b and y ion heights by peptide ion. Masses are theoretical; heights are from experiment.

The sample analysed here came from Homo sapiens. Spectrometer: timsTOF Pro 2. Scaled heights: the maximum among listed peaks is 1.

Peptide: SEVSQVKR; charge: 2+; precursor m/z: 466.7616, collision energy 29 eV
mz 217.082 intensity 1.000 b2
mz 716.441 intensity 0.912 y6
mz 617.373 intensity 0.620 y5
mz 303.214 intensity 0.494 y2
mz 402.282 intensity 0.443 y3
mz 530.341 intensity 0.316 y4
mz 316.150 intensity 0.291 b3

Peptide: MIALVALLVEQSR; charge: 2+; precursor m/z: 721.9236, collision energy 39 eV
mz 519.252 intensity 1.000 y4
mz 245.132 intensity 0.604 b2
mz 429.253 intensity 0.340 b4
mz 1014.594 intensity 0.321 y9
mz 844.489 intensity 0.292 y7
mz 618.321 intensity 0.255 y5
mz 731.405 intensity 0.245 y6
mz 915.526 intensity 0.236 y8
mz 316.169 intensity 0.132 b3

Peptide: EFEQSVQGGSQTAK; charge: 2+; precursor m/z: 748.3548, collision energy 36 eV
mz 875.458 intensity 1.000 y9
mz 848.378 intensity 0.940 b7
mz 534.288 intensity 0.525 y5
mz 406.161 intensity 0.505 b3
mz 776.390 intensity 0.495 y8
mz 648.331 intensity 0.465 y7
mz 962.490 intensity 0.346 y10
mz 319.198 intensity 0.277 y3
mz 591.310 intensity 0.267 y6
mz 1219.591 intensity 0.208 y12

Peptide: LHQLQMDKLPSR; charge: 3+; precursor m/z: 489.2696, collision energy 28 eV
mz 472.288 intensity 1.000 y4
mz 359.204 intensity 0.953 y3
mz 846.450 intensity 0.586 y7
mz 608.329 intensity 0.527 y10++
mz 600.383 intensity 0.413 y5
mz 544.300 intensity 0.387 y9++
mz 1087.593 intensity 0.353 y9
mz 487.758 intensity 0.340 y8++
mz 251.150 intensity 0.300 b2
mz 715.410 intensity 0.280 y6
mz 497.761 intensity 0.220 b8++
mz 974.509 intensity 0.160 y8
mz 646.345 intensity 0.153 b11++
mz 751.392 intensity 0.147 b6
mz 379.209 intensity 0.080 b3
mz 620.352 intensity 0.067 b5
mz 1215.651 intensity 0.067 y10

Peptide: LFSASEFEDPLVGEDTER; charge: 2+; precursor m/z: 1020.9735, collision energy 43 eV
mz 706.300 intensity 1.000 y6
mz 1259.575 intensity 0.575 y11
mz 419.229 intensity 0.567 b4
mz 261.160 intensity 0.533 b2
mz 911.415 intensity 0.492 b8
mz 1535.686 intensity 0.492 y13
mz 348.192 intensity 0.467 b3
mz 805.369 intensity 0.458 y7
mz 1015.505 intensity 0.450 y9
mz 1622.718 intensity 0.425 y14
mz 1335.647 intensity 0.400 b12
mz 635.304 intensity 0.375 b6
mz 649.279 intensity 0.375 y5
mz 1026.442 intensity 0.308 b9
mz 506.261 intensity 0.258 b5
mz 304.162 intensity 0.233 y2
mz 520.236 intensity 0.208 y4
mz 1130.532 intensity 0.200 y10
mz 1236.578 intensity 0.200 b11
mz 782.372 intensity 0.100 b7
mz 918.453 intensity 0.100 y8
mz 1406.643 intensity 0.100 y12
mz 405.209 intensity 0.083 y3
mz 1123.494 intensity 0.083 b10